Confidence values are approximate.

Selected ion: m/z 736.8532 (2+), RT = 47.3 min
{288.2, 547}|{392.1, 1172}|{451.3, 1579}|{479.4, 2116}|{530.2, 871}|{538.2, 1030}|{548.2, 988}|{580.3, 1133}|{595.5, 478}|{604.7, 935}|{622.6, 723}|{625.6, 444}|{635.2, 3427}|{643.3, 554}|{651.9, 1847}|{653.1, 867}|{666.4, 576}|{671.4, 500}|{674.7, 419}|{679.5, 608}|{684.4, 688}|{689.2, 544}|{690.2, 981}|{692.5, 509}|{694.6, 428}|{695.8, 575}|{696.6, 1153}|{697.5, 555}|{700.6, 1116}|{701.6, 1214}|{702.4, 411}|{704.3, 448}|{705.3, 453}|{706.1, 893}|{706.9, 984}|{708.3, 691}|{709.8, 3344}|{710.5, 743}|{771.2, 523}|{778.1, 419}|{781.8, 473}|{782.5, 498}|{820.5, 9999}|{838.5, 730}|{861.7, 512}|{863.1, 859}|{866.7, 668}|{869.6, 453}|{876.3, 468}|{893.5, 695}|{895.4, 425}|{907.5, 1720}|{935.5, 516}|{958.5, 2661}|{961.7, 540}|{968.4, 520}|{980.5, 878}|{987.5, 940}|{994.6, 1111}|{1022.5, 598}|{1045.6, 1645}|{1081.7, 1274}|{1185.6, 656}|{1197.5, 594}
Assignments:
y6: 666.4
y8 +PG: 820.5
y9 +S: 907.5
y10 +S: 994.6
y11 +S: 1081.7
y13(2+) +LY: 679.5
b3 +[+27.9949]-SLY: 392.1
b4 +S: 479.4
b10: 935.5
b12 +YV: 1197.5
b5-H2O: 548.2
b6-H2O: 635.2
a4: 451.3
y4 or a5: 538.2
Best match: [+27.9949]-SLYSSSPGGAYVTR (likely); S[+27.9949]LYSSSPGGAYVTR (unlikely)
These differ only in where the modification sits.
Precursor neutral mass: 1471.692 Da

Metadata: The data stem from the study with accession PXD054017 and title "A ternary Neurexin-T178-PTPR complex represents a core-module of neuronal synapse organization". Species listed for the study: Mus musculus and Rattus norvegicus. The sample: material: brain membrane fraction; treatment: affinity purification with anti-RTN4R; method: Orbitrap Elite, CID top10. Proteins were digested with trypsin. The fragment scans are low resolution (about ±0.5 m/z).